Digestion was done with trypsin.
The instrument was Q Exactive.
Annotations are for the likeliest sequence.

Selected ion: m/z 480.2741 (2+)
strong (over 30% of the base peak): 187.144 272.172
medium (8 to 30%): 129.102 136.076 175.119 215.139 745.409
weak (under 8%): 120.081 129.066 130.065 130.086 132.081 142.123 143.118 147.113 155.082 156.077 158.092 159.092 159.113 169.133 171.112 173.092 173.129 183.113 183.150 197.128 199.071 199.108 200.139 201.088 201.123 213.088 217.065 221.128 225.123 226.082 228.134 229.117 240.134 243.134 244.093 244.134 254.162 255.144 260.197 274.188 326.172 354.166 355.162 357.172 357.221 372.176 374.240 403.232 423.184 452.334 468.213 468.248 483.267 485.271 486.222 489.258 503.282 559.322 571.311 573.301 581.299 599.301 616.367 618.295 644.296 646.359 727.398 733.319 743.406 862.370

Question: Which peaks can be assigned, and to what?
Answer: 147.11 [y1]; 260.20 [y2]; 374.24 [y3]; 503.28 [y4]; 616.37 [y5]; 745.41 [y6]; 215.14 [b2]; 129.10 [y1-H2O]; 130.09 [y1-NH3]; 485.27 [y4-H2O]; 727.40 [y6-H2O]; 197.13 [b2-H2O]; 326.17 [b3-H2O]; 187.14 [a2]; 200.14 [int NL-CO]; 225.12 [int IE-H2O]; 226.08 [int EN-H2O]; 228.13 [int NL]; 243.13 [int IE]; 244.09 [int EN]; 354.17 [int ELE-H2O]; 372.18 [int ELE]; 486.22 [int ELEN]

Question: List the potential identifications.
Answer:
  TIELENLK 0.99

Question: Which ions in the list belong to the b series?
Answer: b2.

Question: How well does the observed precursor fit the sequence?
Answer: The error is +0.1 ppm, given a calculated m/z of 480.2740.

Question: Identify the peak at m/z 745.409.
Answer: You are looking at y6 at m/z 745.409, which corresponds to the last 6 residues (ELENLK), charge 1+.